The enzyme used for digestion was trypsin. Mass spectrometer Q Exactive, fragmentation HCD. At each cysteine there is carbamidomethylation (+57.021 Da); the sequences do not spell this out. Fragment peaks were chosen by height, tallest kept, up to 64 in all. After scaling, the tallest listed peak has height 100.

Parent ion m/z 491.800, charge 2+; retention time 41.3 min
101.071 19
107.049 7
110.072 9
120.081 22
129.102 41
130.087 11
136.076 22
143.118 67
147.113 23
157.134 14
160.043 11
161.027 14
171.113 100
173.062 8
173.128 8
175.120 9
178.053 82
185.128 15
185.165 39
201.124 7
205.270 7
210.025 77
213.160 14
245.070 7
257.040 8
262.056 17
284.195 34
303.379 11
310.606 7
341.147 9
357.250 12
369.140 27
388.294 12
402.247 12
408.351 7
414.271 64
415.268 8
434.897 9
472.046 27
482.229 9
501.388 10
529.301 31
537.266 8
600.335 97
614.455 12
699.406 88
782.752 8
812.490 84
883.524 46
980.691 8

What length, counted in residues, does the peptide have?
Its length is 10 residues.

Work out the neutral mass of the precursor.
981.585 Da, found by subtracting 1.00728 from the m/z and multiplying the difference by 2.

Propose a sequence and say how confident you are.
{"VALVADGPLK": "99%"}

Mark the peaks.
{"y1-H2O": 129.102, "y1-NH3": 130.087, "a2": 143.118, "y1": 147.113, "internal AL-CO": 157.134, "b2": 171.113, "internal AL": 185.128, "internal LV-CO": 185.165, "internal LV": 213.160, "b3": 284.195, "internal ADGP": 341.147, "y3": 357.250, "y4": 414.271, "y5": 529.301, "y6": 600.335, "y7": 699.406, "y8": 812.490, "y9": 883.524}

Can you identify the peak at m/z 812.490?
Peak m/z 812.490 -> y8: the last 8 residues (LVADGPLK), charge 1+.